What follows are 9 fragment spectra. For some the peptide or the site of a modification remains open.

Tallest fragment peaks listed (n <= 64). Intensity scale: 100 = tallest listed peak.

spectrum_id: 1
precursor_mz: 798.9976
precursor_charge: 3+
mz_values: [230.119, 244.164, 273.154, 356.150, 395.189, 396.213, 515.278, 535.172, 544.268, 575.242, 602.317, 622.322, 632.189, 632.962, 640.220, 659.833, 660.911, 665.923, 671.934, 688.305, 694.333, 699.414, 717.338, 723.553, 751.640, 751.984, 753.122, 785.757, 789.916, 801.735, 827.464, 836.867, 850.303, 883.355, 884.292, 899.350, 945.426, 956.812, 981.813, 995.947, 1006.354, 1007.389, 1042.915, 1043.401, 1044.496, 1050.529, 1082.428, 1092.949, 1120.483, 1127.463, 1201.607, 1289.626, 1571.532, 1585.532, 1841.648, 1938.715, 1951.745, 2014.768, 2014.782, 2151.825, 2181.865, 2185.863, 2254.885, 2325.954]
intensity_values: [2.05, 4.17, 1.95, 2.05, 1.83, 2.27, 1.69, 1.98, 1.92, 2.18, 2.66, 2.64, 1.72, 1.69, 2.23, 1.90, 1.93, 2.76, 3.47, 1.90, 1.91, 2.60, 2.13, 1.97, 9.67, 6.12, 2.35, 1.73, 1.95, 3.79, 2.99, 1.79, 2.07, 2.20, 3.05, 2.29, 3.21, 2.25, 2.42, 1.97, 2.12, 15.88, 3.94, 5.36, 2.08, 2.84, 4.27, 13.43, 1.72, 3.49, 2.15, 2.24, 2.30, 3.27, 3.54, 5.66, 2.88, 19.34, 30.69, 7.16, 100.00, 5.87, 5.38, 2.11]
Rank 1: AAAPAPEEEMDEC[+57.0215]EQALAAEPK, carrying a potassium ion in place of a proton (+37.956 Da) at an undetermined site - 40% / another sequence or form - 60%
Neutral mass: 2393.971 Da
Fragment matches:
244.16,y2
515.28,y5
699.41,y7
751.64,y20³⁺
827.46,y8
1007.39,y17²⁺
1042.92,y18²⁺
1082.43,y19-H2O²⁺
1951.75,b18
2151.83,b20
2181.87,y19

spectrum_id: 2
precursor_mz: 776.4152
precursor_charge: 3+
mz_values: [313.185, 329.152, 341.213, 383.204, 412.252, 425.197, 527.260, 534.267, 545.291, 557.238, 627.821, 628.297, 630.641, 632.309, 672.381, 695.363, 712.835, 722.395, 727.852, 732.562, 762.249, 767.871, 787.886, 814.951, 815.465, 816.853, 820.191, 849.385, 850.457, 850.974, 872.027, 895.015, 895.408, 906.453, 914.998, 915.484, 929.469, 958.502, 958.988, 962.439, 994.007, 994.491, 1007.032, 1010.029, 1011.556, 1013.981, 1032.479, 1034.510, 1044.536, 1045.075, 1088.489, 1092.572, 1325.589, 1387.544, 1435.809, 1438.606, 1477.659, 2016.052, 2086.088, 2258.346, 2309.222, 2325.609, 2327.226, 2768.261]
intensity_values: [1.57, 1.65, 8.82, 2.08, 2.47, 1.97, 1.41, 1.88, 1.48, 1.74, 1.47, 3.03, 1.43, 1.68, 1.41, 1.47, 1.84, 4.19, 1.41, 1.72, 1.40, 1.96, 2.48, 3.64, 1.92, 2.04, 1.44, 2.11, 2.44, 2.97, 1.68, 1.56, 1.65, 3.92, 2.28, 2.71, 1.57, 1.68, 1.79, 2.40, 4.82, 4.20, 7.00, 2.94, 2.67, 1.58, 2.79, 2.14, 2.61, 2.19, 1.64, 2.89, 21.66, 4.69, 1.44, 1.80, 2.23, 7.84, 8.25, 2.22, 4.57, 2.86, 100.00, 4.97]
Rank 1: AAVAWEAGKPLSIEEIEVAPPK and a sodium ion in place of a proton (+21.982 Da), position not fixed by the fragments - 40% / another sequence or form - 60%
Neutral mass: 2326.224 Da
Fragment matches:
313.19,b4
341.21,y3
412.25,y4
628.30,b6
722.40,y13²⁺
787.89,b15²⁺
814.95,y15²⁺
850.46,y16²⁺
906.45,y17-NH3²⁺
915.00,y17²⁺
958.50,b18²⁺
994.01,b19²⁺
2086.09,y19
2327.23,precursor

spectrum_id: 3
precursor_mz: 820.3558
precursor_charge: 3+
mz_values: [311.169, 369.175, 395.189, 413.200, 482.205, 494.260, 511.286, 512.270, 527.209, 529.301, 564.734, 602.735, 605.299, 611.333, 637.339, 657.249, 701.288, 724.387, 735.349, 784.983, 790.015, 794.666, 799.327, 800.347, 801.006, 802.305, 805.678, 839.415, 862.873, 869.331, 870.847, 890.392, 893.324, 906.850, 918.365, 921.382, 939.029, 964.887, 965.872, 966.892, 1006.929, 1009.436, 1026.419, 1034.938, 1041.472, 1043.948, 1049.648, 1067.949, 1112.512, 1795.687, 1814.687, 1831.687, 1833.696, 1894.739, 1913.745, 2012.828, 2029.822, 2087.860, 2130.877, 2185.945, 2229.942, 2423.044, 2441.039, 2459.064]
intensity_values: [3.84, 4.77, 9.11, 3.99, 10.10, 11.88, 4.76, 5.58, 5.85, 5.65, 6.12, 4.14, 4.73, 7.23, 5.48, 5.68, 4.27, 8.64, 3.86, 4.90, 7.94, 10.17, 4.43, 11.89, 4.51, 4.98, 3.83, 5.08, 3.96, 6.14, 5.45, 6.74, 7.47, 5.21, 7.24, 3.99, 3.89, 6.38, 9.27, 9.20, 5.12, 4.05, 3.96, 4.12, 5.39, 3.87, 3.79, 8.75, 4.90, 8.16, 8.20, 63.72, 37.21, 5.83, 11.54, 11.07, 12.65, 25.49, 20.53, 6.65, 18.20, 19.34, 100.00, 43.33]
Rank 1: QTVTVVP[+15.9949]GGC[+57.0215]FFASDDSFAMIR with a calcium ion in place of two protons (+37.947 Da) (unlocalised) - 40% / another sequence or form - 60%
Neutral mass: 2458.046 Da
Fragment matches:
311.17,b3-H2O
413.20,b4-NH3
511.29,b5-H2O
512.27,b5-NH3
529.30,b5
611.33,b6-NH3
637.34,y5
724.39,y6
839.42,y7
965.87,y17²⁺
1006.93,y18-NH3²⁺
1814.69,y16-NH3
1831.69,y16
1913.75,y17-NH3
2012.83,y18-NH3
2029.82,y18
2130.88,y19
2229.94,y20

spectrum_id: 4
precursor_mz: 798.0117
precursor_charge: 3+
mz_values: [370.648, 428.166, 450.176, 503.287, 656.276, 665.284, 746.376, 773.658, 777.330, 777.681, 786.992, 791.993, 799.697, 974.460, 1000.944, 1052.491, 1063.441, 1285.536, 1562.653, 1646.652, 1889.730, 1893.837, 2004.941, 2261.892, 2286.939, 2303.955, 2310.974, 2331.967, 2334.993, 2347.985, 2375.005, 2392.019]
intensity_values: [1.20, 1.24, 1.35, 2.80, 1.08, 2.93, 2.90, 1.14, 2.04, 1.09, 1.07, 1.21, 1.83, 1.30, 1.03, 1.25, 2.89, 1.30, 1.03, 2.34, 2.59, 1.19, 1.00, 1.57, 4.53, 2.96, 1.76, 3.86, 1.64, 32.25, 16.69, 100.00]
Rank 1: NNYATMRPDSTEIDQDTINR, carrying a potassium ion in place of a proton (+37.956 Da) at an undetermined site - 40% / another sequence or form - 60%
Neutral mass: 2391.013 Da
Fragment matches:
503.29,y4
656.28,y11-H2O²⁺
665.28,y11²⁺
746.38,y6
1000.94,y17²⁺
1063.44,b9
1646.65,b14
1889.73,b16
2392.02,precursor

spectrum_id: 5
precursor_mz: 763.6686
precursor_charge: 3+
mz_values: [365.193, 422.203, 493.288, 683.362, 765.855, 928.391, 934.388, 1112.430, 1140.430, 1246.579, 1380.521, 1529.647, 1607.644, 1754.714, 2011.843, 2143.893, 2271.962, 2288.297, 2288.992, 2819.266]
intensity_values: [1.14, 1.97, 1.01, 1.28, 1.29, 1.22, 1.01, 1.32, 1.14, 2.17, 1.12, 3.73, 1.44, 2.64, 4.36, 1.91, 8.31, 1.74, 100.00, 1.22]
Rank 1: RPEEQC[+57.0215]QDNAELDFISGMK, carrying a sodium ion in place of a proton (+21.982 Da) at an undetermined site - 40% / another sequence or form - 60%
Neutral mass: 2287.984 Da
Fragment matches:
365.19,b3-H2O
422.20,y4
928.39,b7
934.39,b15²⁺
1140.43,b9-NH3
1246.58,y11
1607.64,b13
1754.71,b14
2011.84,b17
2288.99,precursor

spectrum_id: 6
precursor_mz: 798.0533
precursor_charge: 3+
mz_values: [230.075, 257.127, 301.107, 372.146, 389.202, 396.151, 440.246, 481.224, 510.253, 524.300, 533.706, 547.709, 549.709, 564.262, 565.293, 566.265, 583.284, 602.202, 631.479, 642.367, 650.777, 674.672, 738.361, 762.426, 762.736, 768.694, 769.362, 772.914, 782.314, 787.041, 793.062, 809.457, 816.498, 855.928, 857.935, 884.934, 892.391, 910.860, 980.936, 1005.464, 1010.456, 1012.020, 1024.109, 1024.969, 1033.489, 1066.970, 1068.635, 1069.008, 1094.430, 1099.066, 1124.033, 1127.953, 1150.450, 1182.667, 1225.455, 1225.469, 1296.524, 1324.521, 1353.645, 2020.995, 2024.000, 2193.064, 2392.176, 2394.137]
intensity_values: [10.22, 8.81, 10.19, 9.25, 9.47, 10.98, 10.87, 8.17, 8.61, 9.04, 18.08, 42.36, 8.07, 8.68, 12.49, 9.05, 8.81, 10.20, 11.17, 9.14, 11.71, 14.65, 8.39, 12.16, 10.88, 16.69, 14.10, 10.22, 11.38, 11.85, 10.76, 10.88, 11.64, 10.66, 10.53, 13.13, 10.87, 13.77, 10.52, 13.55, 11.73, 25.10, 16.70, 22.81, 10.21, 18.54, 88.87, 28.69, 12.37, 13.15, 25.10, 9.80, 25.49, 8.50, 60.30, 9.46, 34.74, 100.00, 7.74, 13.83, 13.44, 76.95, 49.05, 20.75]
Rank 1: no reliable match
Neutral mass: 2391.138 Da

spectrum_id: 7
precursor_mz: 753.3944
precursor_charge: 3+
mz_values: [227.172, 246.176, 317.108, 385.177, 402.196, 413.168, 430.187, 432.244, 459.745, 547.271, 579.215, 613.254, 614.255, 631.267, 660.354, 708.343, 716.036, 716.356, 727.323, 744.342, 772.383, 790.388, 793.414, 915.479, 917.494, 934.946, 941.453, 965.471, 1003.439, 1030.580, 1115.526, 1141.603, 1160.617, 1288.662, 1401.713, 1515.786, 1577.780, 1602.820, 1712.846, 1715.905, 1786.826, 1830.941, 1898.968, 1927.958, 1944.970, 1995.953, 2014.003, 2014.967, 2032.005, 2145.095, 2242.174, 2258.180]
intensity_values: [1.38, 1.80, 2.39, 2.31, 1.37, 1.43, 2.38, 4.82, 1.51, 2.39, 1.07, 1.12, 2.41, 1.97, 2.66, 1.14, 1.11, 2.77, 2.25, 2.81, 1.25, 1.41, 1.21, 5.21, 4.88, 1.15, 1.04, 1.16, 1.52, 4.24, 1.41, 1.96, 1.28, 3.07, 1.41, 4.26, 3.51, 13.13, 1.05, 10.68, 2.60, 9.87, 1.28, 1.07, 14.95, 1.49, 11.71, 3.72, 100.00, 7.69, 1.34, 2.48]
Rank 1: IISN[+0.9840]NLSNIEELKEIDADVK - 90% / IISNN[+0.9840]LSNIEELKEIDADVK - 5%
The peaks do not settle the modification site.
Bonds covered: 13 of 19; Organism: Mus musculus; Neutral mass: 2257.161 Da; Residues whose order the peaks leave open: N8-I9, K13-E14, A17-K20
Fragment matches, taking the likeliest candidate:
227.17,b2
317.11,internal SN[+0.9840]N
432.24,y4
547.27,y5
660.35,y6
915.48,y16²⁺
917.49,y8
1030.58,y9
1141.60,y10-H2O
1288.66,y11
1515.79,y13
1602.82,y14
1715.91,y15
1927.96,y17-NH3
1944.97,y17
1995.95,b18-NH3
2014.00,y18-H2O
2014.97,y18-NH3
2032.01,y18
2145.10,y19
2258.18,precursor

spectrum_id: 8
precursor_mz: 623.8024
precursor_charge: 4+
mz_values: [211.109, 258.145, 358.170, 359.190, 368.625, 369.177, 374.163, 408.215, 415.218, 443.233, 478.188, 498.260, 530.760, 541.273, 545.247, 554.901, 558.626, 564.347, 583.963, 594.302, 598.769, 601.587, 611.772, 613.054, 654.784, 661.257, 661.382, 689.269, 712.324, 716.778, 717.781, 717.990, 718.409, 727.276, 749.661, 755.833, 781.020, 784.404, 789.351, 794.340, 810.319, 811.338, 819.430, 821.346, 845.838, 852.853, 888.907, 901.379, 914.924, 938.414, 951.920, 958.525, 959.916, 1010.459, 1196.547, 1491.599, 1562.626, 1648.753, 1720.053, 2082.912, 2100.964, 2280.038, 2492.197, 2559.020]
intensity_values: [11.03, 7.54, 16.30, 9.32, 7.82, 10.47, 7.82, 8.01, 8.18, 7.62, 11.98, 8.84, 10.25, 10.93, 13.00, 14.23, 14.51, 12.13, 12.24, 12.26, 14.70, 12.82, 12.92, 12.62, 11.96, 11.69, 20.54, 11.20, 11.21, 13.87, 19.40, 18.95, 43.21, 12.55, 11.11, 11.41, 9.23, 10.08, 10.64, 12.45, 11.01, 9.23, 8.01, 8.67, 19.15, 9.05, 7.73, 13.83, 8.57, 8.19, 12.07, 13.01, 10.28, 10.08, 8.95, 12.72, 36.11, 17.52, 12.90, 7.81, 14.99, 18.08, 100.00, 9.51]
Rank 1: VLQYYQESEKPEELGSVTVQK + a potassium ion in place of a proton (+37.956 Da) (site open) - 40% / another sequence or form - 60%
Neutral mass: 2491.180 Da
Fragment matches:
258.15,y2-NH3
661.38,y6
717.99,y18³⁺
718.41,y7
959.92,b16²⁺
2100.96,b18-H2O
2280.04,y19

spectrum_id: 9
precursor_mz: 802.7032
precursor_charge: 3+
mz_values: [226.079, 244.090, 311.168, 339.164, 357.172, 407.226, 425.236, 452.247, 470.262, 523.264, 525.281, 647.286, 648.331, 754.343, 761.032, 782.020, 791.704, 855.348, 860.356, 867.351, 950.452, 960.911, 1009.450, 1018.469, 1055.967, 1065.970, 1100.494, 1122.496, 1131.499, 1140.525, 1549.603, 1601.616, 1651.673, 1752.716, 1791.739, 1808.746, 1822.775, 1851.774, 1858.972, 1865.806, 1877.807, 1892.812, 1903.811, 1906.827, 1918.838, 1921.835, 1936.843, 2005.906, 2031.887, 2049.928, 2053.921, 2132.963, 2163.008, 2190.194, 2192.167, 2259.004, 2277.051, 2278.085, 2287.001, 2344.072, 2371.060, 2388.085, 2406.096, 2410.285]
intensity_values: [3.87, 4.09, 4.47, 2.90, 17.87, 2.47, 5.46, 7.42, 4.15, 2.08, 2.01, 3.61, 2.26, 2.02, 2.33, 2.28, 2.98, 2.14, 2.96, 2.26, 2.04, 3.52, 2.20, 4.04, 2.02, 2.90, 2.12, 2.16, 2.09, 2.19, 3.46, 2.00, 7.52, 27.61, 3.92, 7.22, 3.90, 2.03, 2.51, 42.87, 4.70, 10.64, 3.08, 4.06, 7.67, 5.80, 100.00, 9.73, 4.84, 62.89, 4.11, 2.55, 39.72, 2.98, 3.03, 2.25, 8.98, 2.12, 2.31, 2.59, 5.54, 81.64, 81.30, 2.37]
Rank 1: ENLLALTTTYYNEGHC[+57.0215]VLEK with a potassium ion in place of a proton (+37.956 Da) (unlocalised) - 90%
Organism: Mus musculus; Neutral mass: 2405.088 Da
Fragment matches:
226.08,b2-H2O
244.09,b2
339.16,b3-H2O
357.17,b3
452.25,b4-H2O
470.26,b4
648.33,y5
1009.45,b17²⁺
1065.97,b18²⁺
1651.67,y13
1752.72,y14
1865.81,y15
1918.84,b16
1936.84,y16
2031.89,y17-H2O
2049.93,y17
2163.01,y18
2259.00,y19-H2O
2277.05,y19
2406.10,precursor

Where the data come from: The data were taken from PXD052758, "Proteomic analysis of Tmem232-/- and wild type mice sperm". Sampled organism(s): Mus musculus. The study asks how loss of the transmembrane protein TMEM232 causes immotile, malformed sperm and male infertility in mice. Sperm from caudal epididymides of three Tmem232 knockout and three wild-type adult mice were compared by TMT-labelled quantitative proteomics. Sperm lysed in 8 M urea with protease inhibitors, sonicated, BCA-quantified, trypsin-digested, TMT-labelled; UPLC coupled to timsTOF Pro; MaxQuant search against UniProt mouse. Digestion protease: trypsin. The data come from timsTOF Pro. These are deconvoluted peaks, so an ion of higher charge, the precursor included, can appear at its 1+ m/z.